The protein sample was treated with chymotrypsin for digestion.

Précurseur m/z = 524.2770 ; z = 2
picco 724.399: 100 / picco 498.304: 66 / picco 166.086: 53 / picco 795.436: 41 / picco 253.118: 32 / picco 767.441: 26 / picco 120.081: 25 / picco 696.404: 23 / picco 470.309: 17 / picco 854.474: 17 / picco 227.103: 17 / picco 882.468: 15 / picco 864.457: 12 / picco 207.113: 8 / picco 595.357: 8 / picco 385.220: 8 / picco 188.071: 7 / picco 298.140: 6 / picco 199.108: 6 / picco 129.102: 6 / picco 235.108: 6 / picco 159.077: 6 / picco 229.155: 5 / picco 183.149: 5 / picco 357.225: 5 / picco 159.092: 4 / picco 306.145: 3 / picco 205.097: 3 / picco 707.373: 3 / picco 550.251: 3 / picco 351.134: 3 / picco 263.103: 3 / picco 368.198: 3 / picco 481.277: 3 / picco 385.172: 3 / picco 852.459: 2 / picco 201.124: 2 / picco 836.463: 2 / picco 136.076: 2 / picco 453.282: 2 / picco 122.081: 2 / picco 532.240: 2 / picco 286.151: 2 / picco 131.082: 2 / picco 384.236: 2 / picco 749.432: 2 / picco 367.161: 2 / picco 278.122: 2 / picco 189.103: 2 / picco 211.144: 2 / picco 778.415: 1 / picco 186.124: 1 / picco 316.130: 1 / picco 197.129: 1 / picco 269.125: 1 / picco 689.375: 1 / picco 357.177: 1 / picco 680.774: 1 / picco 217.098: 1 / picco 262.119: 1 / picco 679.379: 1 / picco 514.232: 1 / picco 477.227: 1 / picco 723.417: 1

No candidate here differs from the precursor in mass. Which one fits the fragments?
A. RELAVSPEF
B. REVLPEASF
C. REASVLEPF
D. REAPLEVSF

Candidate B, REVLPEASF. Ion types: b and y; matched: 3 for A, 10 for B, 3 for C and 5 for D.

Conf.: almost certain
Assignments: y1 (166.086), y2 (253.118), y5 (550.251), b2 (286.151), b3 (385.220), b4 (498.304), b5 (595.357), b6 (724.399), b7 (795.436), b8 (882.468), y2-H2O (235.108), y3-H2O (306.145), y5-H2O (532.240), b2-NH3 (269.125), b4-NH3 (481.277), b6-NH3 (707.373), b7-NH3 (778.415), b8-H2O (864.457), a3 (357.225), a4 (470.309), a6 (696.404), a7 (767.441), a8 (854.474), AS-CO internal (131.082), AS internal (159.077), LP-CO internal (183.149), PE-CO internal (199.108), LP internal (211.144), PE internal (227.103), PEA internal (298.140), PEAS internal (385.172), Imm-F (120.081)